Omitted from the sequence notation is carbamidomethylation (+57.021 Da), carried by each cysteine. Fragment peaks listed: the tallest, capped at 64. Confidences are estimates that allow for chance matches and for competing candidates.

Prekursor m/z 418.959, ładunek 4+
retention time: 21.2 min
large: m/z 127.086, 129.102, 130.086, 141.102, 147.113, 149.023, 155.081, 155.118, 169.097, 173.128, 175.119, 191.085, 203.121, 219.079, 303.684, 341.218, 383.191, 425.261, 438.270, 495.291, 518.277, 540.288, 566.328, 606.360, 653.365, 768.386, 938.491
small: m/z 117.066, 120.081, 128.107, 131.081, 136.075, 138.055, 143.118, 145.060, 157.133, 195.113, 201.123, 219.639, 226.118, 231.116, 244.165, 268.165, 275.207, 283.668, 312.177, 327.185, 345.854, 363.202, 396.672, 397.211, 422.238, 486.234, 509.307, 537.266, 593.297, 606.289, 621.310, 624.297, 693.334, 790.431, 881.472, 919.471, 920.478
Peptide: TVSGSGHQEHIDIHR (99%)
Modified residues: none | Matched intensity: 17% | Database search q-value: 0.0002 | From protein: Cortactin (CTTN, A0A671XRS5) | Position in protein: 54-68 | Protein's organism: Sparus aurata
Matched peaks:
175.12  y1
312.18  y2
425.26  y3
540.29  y4
790.43  y6
919.47  y7
621.31  y10^2
693.33  y12^2
201.12  b2
173.13  a2

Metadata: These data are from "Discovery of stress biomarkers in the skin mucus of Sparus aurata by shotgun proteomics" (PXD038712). The sample was prepared from Sparus aurata. Sample details: material: skin mucus; treatment: hypoxia. The digestion used trypsin. The data come from Q Exactive.